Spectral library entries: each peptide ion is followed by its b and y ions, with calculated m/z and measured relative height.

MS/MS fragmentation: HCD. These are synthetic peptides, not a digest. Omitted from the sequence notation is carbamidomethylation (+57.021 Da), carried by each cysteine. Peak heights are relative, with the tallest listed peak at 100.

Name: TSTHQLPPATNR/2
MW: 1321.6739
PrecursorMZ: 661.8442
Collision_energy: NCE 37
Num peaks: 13
175.119 11 y1+
189.087 1 b2+
427.194 11 b4+
461.247 2 y4+
517.281 5 y9++
555.252 23 b5+
558.299 11 y5+
611.320 1 y11++
655.352 100 y6+
668.336 7 b6+
768.436 36 y7+
896.495 26 y8+
1033.554 4 y9+

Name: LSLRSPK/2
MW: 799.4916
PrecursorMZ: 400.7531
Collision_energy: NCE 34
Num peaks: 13
147.113 6 y1+
201.123 9 b2+
244.166 10 y2+
279.174 1 b5++
300.695 2 y5++
331.198 5 y3+
344.211 13 y6++
470.309 5 b4+
487.299 8 y4+
557.341 10 b5+
600.383 29 y5+
654.393 1 b6+
687.415 100 y6+

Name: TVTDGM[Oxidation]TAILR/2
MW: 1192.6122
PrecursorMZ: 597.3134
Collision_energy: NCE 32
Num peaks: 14
175.119 16 y1+
201.123 68 b2+
288.203 14 y2+
302.171 6 b3+
401.287 10 y3+
417.198 2 b4+
446.731 1 y8++
472.324 17 y4+
497.255 8 y9++
573.372 29 y5+
720.407 8 y6+
777.429 40 y7+
892.456 32 y8+
993.503 100 y9+

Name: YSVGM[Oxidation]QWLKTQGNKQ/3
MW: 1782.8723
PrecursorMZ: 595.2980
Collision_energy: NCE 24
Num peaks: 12
147.076 37 y1+
251.103 58 b2+
402.222 11 y7++
446.236 5 y4+
574.294 11 y5+
615.833 5 y10++
675.342 11 y6+
689.351 11 y11++
717.862 100 y12++
767.396 100 y13++
810.912 74 y14++
819.409 11 b14++